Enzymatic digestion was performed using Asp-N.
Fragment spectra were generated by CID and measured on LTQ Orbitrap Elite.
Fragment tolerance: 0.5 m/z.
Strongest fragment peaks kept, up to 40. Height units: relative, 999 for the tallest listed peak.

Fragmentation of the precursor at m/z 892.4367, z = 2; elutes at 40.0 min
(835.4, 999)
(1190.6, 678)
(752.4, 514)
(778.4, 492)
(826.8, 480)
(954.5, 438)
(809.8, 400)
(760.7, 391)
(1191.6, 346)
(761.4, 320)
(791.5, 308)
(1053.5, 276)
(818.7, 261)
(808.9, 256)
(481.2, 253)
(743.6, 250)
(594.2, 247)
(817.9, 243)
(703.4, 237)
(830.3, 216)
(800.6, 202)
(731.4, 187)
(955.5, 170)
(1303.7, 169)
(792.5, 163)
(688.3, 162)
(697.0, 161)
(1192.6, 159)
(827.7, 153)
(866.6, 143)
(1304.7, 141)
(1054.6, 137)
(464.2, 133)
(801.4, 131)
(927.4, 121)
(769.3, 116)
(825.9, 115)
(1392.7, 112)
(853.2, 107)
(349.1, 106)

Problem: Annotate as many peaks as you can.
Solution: 791.5 [y7], 954.5 [y8], 1053.5 [y9], 1190.6 [y10], 778.4 [y13(2+)], 835.4 [y14(2+)], 481.2 [b4], 594.2 [b5], 731.4 [b6], 830.3 [b7], 1392.7 [b12], 697.0 [b12(2+)], 817.9 [b14(2+)], 825.9 [y14-H2O(2+)], 349.1 [b3-H2O], 464.2 [b4-NH3], 1303.7 [y11 or b11-H2O], 792.5 [y7 13C], 955.5 [y8 13C], 1054.6 [y9 13C], 1191.6 [y10 13C]

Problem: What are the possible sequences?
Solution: DNHNIHVYRATAKNM, 99%

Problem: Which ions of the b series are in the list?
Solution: b4, b5, b6, b7, b12 and b14.

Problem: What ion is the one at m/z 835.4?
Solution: Assignment for m/z 835.4: y14(2+), i.e. the last 14 residues (NHNIHVYRATAKNM), charge 2+.